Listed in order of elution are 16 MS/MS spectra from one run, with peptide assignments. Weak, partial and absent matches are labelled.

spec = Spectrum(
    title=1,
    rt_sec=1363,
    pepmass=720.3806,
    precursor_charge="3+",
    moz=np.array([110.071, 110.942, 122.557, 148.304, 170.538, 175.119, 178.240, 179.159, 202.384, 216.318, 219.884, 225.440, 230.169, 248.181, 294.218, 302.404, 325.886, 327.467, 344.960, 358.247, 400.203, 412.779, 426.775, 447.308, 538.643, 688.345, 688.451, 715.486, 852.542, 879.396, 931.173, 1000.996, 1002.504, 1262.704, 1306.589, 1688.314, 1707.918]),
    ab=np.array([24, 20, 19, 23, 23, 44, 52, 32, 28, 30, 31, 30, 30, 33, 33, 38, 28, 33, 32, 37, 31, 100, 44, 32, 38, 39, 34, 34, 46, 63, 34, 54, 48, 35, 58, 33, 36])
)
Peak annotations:
110.071	imm. H
175.119	y1
230.169	whole tag
294.218	b1^2
358.247	b2^2
426.775	b3^2
715.486	b2
852.542	b3
879.396	y7
1262.704	b7-NH3
1306.589	y11
Top hit: [TMT6plex]-K[TMT6plex]QHPGC[Carbamidomethyl]LSQETC[Carbamidomethyl]VR as its M+1 isotope
Certainty: likely

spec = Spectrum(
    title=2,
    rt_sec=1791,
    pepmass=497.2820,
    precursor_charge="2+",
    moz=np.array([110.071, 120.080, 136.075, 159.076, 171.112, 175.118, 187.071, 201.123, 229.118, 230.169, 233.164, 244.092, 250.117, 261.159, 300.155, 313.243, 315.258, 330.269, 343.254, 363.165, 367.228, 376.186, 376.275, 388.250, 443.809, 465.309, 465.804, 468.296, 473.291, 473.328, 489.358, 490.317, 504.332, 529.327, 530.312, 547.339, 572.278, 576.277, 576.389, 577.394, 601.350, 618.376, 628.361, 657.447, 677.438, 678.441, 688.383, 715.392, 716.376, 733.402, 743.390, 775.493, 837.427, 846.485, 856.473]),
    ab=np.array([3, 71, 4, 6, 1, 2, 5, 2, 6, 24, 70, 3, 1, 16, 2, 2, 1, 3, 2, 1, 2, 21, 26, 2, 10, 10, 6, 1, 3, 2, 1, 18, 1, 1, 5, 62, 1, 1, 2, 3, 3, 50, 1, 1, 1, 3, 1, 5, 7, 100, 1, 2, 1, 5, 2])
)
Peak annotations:
120.080	imm. F
159.076	int DA-CO
187.071	int DA
201.123	int LD-CO
229.118	int LD
230.169	whole tag
233.164	a2
244.092	int DAG
261.159	b2
300.155	int LDA
376.186	b3
376.275	y1
473.291	y2-NH3
490.317	y2
529.327	y3-H2O
530.312	y3-NH3
547.339	y3
601.350	y4-NH3
618.376	y4
715.392	y5-H2O
716.376	y5-NH3
733.402	y5
846.485	y6
Top hit: FLDAGNK[TMT6plex]
Certainty: confident
Taxon: Felis catus

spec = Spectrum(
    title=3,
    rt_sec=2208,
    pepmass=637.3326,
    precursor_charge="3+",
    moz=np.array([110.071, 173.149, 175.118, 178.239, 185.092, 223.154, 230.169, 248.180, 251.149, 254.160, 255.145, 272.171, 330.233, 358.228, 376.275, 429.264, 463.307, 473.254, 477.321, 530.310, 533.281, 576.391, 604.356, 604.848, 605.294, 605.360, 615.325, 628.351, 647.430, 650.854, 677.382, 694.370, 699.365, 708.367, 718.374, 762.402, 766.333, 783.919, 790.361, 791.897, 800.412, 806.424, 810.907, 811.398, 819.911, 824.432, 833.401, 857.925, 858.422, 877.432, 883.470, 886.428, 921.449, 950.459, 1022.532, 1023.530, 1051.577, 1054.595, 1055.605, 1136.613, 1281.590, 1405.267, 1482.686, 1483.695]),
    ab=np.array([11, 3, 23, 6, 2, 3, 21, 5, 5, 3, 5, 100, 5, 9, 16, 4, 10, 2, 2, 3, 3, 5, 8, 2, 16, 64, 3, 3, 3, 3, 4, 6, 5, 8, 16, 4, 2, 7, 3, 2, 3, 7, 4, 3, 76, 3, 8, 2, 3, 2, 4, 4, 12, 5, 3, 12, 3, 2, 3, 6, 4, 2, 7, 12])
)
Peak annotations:
175.118	y1
230.169	whole tag
254.160	y2-H2O
255.145	y2-NH3
272.171	y2
330.233	a1
358.228	b1
429.264	b2
530.310	b3
677.382	b4
718.374	int N[Deamidated]MK[TMT6plex]N
762.402	b9^2
806.424	b5
810.907	b10-H2O^2
811.398	b10-NH3^2
819.911	b10^2
921.449	b6
Top hit: [TMT6plex]-QATFEN[Deamidated]MK[TMT6plex]NDPR
Certainty: confident
Taxon: Felis catus

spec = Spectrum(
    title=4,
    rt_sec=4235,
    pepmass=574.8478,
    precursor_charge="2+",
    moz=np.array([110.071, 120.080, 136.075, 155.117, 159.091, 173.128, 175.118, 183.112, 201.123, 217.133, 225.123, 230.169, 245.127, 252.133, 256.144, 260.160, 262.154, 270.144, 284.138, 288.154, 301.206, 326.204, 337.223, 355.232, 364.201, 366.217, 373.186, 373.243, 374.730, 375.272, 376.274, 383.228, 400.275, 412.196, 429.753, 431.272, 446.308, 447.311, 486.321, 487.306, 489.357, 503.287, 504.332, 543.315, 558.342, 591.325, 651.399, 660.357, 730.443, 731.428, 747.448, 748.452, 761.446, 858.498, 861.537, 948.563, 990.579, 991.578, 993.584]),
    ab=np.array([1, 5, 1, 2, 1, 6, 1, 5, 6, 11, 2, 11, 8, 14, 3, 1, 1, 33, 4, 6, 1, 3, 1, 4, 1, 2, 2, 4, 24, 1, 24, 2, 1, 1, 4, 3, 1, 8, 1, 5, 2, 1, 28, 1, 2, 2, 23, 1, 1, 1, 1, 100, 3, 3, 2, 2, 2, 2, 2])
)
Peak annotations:
120.080	imm. F
173.128	a2
183.112	b2-H2O
201.123	b2
217.133	int PF-CO
230.169	whole tag
245.127	int PF
260.160	a3
270.144	b3-H2O
288.154	b3
366.217	y4-NH3^2
373.186	int PFQ
374.730	y4^2
376.274	y1
383.228	b4-H2O
431.272	y5^2
486.321	y2-H2O
487.306	y2-NH3
504.332	y2
651.399	y3
730.443	y4-H2O
731.428	y4-NH3
748.452	y4
861.537	y5
948.563	y6
Top hit: LSSLPFQK[TMT6plex]
Certainty: confident
Taxon: Felis catus

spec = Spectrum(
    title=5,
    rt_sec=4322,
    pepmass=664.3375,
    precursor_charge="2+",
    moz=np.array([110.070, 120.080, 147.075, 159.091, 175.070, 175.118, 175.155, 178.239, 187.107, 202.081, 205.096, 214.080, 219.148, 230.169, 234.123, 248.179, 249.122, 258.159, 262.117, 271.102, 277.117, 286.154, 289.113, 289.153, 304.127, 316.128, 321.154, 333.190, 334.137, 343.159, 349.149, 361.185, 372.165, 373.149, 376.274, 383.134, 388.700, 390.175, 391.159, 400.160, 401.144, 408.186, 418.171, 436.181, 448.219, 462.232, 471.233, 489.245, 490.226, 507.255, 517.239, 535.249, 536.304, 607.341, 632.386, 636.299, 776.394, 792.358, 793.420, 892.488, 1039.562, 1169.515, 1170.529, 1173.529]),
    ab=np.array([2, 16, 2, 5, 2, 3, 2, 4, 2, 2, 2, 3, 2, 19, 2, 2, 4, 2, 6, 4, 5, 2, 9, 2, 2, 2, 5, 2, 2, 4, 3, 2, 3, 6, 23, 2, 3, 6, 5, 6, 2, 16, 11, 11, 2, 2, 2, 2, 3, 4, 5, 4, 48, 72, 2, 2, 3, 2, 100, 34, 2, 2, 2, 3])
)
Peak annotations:
120.080	imm. F
147.075	a2
159.091	imm. W
175.070	b2
202.081	int SGG
205.096	int GF
214.080	b3-H2O
230.169	whole tag
258.159	int VW-CO
262.117	int GGF
271.102	b4-H2O
286.154	int VW
289.113	b4
349.149	int SGGF
361.185	int GGFV
376.274	y1
408.186	a5
418.171	b5-H2O
436.181	b5
507.255	a6
517.239	b6-H2O
535.249	b6
536.304	y2
607.341	y3
776.394	y4-NH3
792.358	b8
793.420	y4
892.488	y5
1039.562	y6
Top hit: SSGGFVWAC[Carbamidomethyl]K[TMT6plex]
Certainty: confident
Taxon: Felis catus

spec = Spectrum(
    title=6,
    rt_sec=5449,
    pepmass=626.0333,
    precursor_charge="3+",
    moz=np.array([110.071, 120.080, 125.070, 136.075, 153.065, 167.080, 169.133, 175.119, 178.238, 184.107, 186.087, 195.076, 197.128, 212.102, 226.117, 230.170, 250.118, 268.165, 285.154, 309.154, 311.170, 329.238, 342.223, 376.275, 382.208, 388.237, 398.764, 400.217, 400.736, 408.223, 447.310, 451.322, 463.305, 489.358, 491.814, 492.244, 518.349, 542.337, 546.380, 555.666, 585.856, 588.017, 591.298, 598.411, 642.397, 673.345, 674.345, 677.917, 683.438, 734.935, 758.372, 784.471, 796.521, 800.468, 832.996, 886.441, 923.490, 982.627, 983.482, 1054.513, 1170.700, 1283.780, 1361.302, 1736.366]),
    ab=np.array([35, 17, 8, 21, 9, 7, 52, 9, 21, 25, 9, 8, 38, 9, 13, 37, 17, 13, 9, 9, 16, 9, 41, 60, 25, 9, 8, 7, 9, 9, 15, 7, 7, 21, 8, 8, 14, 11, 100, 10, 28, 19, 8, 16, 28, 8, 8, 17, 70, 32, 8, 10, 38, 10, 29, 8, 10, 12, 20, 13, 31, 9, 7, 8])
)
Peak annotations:
110.071	imm. H
169.133	int PV-CO
184.107	a2
186.087	int NA
195.076	b2-NH3
197.128	int PV
212.102	b2
230.170	whole tag
285.154	int VNA
309.154	b3
311.170	int PVN
342.223	y4^2
376.275	y1
382.208	int PVNA
398.764	y5^2
408.223	b4
489.358	y2
491.814	y7^2
542.337	y8^2
546.380	y3
555.666	y14^3
585.856	y9^2
588.017	y15^3
642.397	y10^2
677.917	y11^2
683.438	y4
734.935	y12^2
784.471	y13^2
796.521	y5
832.996	y14^2
982.627	y7
1170.700	y9
1283.780	y10
Top hit: NPPVNAISTSVLHGIK[TMT6plex]
Certainty: confident
Taxon: Felis catus

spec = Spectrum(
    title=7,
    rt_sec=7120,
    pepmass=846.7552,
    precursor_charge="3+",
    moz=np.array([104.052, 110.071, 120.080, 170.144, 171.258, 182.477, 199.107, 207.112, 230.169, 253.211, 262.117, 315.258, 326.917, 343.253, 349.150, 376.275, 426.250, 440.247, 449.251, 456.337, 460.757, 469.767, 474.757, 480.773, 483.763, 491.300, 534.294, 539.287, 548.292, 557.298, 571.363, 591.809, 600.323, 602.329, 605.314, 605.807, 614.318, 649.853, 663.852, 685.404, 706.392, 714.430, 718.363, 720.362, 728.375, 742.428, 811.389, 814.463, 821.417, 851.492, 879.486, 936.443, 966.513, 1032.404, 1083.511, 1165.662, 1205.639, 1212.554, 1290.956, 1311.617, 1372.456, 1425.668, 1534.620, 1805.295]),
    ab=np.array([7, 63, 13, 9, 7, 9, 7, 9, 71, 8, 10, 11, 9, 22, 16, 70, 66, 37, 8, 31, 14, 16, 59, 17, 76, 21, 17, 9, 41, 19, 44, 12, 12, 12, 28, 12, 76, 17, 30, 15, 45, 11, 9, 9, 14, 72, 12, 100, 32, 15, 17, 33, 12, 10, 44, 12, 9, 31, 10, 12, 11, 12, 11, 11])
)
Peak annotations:
110.071	imm. H
120.080	imm. F
230.169	whole tag
262.117	int FN
315.258	a1
343.253	b1
349.150	int SFN
376.275	y1
440.247	b6^2
456.337	b2
474.757	b7-H2O^2
483.763	b7^2
491.300	y2
548.292	b8-H2O^2
557.298	b8^2
571.363	b3
602.329	y3-NH3
605.314	b9-H2O^2
605.807	b9-NH3^2
614.318	b9^2
663.852	b10^2
685.404	b4
706.392	y4
714.430	a5
728.375	b11^2
742.428	b5
821.417	y5
851.492	a6
879.486	b6
936.443	y6
966.513	b7
1083.511	y7
1212.554	y8
1311.617	y9
1425.668	y10
Top hit: [TMT6plex]-IIN[Deamidated]NGHSFNVEFDDSQDK[TMT6plex]
Certainty: probable
Alternatives: [TMT6plex]-IINN[Deamidated]GHSFNVEFDDSQDK[TMT6plex] [unlikely]
Localization is not certain.
Taxon: Felis catus

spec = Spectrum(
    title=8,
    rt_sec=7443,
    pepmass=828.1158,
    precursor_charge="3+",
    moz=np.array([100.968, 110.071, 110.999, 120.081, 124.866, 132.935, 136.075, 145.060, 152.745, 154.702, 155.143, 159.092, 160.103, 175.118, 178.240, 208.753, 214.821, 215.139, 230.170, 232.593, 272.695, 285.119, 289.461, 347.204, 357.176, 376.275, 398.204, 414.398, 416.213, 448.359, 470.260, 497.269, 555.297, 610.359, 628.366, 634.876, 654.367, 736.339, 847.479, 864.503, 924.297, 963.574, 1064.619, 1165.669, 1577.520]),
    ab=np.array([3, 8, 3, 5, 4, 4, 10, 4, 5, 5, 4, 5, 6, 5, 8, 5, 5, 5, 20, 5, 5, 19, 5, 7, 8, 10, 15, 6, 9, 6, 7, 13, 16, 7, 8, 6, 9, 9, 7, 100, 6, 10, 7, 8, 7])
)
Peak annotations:
110.071	imm. H
145.060	b2
175.118	y1
215.139	int TL
285.119	b4-H2O
347.204	y3
398.204	b5-H2O
416.213	b5
497.269	b6-H2O
555.297	y5
610.359	b7-H2O
628.366	b7
654.367	y6
847.479	y8-NH3
864.503	y8
963.574	y9
1064.619	y10
1165.669	y11
Top hit: SGGTLVLVGLGSEM[Oxidation]TTVPLVHAATR
Certainty: probable
Taxon: Felis catus

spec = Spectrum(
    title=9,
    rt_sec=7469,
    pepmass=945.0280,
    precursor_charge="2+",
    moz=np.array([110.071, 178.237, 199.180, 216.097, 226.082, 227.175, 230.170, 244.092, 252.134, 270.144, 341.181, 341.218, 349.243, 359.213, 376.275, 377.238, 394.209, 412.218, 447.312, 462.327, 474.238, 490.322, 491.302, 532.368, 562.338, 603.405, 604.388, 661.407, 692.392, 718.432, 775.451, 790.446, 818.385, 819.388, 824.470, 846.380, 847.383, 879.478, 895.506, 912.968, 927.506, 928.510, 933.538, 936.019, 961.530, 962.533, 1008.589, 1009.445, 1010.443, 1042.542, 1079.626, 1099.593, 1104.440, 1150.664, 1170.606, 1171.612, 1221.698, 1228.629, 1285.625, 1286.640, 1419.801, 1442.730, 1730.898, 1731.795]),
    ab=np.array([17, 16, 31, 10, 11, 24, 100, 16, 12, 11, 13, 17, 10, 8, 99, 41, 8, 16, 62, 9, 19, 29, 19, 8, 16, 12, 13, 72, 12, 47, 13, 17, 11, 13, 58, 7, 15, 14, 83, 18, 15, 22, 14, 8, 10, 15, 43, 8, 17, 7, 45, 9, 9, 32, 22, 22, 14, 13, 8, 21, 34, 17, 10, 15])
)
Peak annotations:
110.071	imm. H
230.170	whole tag
349.243	a1
376.275	y1
377.238	b1
447.312	y2
462.327	a2
490.322	b2
562.338	y3
603.405	b3
661.407	y4
718.432	b4
775.451	b5
790.446	y5
927.506	y6
928.510	y6 iso1
933.538	a6
961.530	b6
962.533	b6 iso1
1170.606	y8
1171.612	y8 iso1
1285.625	y9
Top hit: [TMT6plex]-FIIDGWHEVDAK[TMT6plex] as its M+1 isotope
Certainty: confident
Taxon: Felis catus

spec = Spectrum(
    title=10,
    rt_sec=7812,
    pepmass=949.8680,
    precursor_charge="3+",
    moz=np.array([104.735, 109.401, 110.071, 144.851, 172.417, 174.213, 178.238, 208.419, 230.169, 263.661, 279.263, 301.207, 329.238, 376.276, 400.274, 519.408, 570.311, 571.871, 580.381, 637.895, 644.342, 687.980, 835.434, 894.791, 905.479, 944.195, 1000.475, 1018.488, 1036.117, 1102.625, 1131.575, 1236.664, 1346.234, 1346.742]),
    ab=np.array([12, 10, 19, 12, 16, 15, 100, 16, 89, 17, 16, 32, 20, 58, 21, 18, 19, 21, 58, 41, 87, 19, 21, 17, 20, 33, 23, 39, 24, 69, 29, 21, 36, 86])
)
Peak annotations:
230.169	whole tag
301.207	b1
376.276	y1
400.274	b2
571.871	y6-NH3^2
580.381	y6^2
637.895	y7^2
644.342	b4
944.195	parent-NH3^3
1000.475	b8-H2O
1018.488	b8
1102.625	y16^2
1131.575	b9
1236.664	b19^2
Top hit: [TMT6plex]-AVEN[Deamidated]GSETLLTLDDQANK[TMT6plex]LK[TMT6plex]
Certainty: probable
Taxon: Felis catus

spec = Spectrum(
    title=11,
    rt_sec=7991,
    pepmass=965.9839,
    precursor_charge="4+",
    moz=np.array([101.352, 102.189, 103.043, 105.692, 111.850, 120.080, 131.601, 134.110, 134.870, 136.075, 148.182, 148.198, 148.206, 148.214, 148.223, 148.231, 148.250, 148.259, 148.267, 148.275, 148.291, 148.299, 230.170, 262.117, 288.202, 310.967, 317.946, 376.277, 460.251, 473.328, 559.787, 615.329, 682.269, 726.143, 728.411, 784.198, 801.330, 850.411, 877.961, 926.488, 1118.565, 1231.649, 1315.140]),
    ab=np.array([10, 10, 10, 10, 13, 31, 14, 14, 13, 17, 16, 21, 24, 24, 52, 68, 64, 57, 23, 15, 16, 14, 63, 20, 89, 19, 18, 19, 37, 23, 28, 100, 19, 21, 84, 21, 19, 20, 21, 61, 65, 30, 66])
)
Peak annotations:
120.080	imm. F
136.075	imm. Y
230.170	whole tag
262.117	int FN
288.202	y2
460.251	y4
615.329	b4
728.411	b5
877.961	y13^2
926.488	y14^2
1118.565	b8
1231.649	b9
1315.140	y20^2
Top hit: [TMT6plex]-GAQEIFNELPC[Carbamidomethyl]EYVEPHELK[TMT6plex]EVSQN[Deamidated]GDLR as its M+1 isotope
Certainty: probable
Taxon: Felis catus

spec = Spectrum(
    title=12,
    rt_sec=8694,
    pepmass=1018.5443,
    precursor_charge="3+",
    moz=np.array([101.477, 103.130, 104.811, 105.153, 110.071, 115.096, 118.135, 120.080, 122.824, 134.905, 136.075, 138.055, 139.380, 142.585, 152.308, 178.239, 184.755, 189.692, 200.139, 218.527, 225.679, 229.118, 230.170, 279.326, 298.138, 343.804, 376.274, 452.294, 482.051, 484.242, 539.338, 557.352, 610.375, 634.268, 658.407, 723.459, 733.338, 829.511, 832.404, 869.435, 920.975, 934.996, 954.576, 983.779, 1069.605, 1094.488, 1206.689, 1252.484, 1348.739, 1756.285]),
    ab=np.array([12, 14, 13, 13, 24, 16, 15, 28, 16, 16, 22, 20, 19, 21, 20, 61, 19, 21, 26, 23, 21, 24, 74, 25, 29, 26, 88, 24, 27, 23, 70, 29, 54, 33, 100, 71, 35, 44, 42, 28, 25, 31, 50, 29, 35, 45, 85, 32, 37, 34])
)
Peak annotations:
120.080	imm. F
136.075	imm. Y
229.118	b2
230.170	whole tag
298.138	int PAE
376.274	y1
484.242	b5
539.338	y2
610.375	y3
723.459	y4
954.576	b7
1069.605	b8
1206.689	y9
Top hit: DITGPLK[TMT6plex]DPENFQYPAESVLAYK[TMT6plex]
Certainty: probable
Taxon: Felis catus

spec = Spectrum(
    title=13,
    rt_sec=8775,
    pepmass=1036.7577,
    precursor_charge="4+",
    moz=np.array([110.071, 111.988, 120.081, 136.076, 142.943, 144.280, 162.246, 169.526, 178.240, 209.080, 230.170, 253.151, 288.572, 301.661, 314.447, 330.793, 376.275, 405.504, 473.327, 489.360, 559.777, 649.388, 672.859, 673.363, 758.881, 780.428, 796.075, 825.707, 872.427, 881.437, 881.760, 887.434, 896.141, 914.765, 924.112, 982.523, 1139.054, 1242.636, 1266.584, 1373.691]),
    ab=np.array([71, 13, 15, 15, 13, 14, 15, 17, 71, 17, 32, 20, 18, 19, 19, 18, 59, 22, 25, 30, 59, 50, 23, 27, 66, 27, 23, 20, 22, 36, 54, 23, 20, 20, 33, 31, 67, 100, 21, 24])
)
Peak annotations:
110.071	imm. H
136.076	imm. Y
230.170	whole tag
376.275	y1
489.360	y2
559.777	b7^2
649.388	y3
672.859	b9^2
673.363	b9^2 iso1
758.881	b11^2
780.428	y4
872.427	b14-H2O^2
881.437	b14^2
914.765	y21^3
924.112	b22^3
982.523	y6
1139.054	b18^2
1242.636	y8
1373.691	y9
Top hit: [TMT6plex]-C[Carbamidomethyl]REEVQSLLGDGTSITWDHLDQMPYTTMC[Carbamidomethyl]IK[TMT6plex] as its M+1 isotope
Certainty: probable
Taxon: Felis catus

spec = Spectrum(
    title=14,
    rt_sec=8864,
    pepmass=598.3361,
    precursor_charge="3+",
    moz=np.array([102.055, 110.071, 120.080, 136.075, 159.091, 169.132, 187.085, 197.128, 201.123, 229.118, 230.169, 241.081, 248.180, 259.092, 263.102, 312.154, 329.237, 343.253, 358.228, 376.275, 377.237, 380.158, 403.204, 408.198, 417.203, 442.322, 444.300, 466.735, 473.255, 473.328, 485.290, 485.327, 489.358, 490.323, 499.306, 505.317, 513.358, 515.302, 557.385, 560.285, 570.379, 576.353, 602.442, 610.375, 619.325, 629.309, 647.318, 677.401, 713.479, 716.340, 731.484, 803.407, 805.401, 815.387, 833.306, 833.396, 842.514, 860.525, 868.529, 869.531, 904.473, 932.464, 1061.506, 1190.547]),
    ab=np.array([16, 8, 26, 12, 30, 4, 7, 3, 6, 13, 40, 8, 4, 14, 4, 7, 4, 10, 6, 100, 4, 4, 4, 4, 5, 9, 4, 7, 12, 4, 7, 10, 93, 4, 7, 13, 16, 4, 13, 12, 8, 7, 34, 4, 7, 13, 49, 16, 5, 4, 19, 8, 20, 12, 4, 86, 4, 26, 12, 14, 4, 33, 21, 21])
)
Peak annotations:
102.055	imm. E
159.091	imm. W
201.123	int VE-CO
229.118	int VE
230.169	whole tag
241.081	int EE-H2O
259.092	int EE
358.228	b1
376.275	y1
473.255	b2
489.358	y2
560.285	b3
602.442	y3
619.325	a4
629.309	b4-H2O
647.318	b4
713.479	y4-H2O
731.484	y4
805.401	a5
815.387	b5-H2O
833.396	b5
842.514	y5-H2O
860.525	y5
904.473	a6
932.464	b6
1061.506	b7
1190.547	b8
Top hit: [TMT6plex]-QDSSWVEELLK[TMT6plex] as its M+1 isotope
Certainty: confident
Taxon: Felis catus

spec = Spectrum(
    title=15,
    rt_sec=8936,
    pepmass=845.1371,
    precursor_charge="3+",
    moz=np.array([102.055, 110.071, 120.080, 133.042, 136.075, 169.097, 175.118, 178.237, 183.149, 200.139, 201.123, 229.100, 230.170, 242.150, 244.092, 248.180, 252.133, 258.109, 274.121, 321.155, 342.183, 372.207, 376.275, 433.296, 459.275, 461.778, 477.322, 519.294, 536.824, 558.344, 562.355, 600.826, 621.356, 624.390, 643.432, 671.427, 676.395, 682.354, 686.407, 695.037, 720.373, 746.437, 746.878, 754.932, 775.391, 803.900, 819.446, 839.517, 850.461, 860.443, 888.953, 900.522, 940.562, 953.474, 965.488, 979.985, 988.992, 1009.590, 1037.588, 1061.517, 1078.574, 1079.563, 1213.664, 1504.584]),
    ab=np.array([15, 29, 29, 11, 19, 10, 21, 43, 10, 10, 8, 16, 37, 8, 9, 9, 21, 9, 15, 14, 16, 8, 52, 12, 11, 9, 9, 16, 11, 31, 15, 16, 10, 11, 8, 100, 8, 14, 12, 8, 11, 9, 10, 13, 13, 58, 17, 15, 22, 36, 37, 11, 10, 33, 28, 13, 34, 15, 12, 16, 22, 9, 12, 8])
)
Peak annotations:
133.042	imm. C(cam)
230.170	whole tag
376.275	y1
459.275	b3
558.344	b4
562.355	y2
643.432	a5
671.427	b5
676.395	y3
839.517	b7
850.461	y5
940.562	b8
965.488	y6
1078.574	y7
Top hit: [TMT6plex]-ASAVLPATC[Carbamidomethyl]IQLLDSSNWK[TMT6plex] as its M+1 isotope
Certainty: confident
Taxon: Felis catus

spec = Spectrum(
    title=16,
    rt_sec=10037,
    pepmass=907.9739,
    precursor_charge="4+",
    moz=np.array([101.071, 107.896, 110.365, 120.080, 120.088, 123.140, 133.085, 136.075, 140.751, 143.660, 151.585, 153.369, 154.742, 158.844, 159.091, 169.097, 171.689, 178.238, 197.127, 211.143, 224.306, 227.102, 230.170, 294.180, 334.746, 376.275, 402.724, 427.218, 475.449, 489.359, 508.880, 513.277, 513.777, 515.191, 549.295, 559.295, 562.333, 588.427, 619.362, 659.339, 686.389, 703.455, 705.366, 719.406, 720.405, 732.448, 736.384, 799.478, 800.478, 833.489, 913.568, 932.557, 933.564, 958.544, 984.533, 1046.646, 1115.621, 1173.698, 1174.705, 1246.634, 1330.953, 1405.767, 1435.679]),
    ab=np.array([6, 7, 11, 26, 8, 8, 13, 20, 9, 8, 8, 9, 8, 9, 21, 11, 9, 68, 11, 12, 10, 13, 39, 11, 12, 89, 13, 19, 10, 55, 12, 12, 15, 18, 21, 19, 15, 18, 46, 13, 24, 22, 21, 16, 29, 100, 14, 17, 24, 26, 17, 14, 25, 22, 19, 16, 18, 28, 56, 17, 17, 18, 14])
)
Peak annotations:
101.071	imm. Q
120.080	imm. F
136.075	imm. Y
159.091	imm. W
230.170	whole tag
376.275	y1
427.218	int PTLD
489.359	y2
515.191	int PEC[Carbamidomethyl]Q
588.427	y3
619.362	b3
703.455	y4
732.448	b4
958.544	b6
1246.634	b8
1405.767	y10
Top hit: [TMT6plex]-ELFLPEC[Carbamidomethyl]QYWGSELQLPTLDFEDVLK[TMT6plex] as its M+1 isotope
Certainty: probable
Taxon: Felis catus

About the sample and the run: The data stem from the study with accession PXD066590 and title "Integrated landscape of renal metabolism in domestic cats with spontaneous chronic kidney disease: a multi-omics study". Sample: Felis catus. Experimental condition: material: kidney cortex. Digestion of the proteins employed trypsin. The mass spectrometer used for acquisition was Orbitrap Fusion Lumos.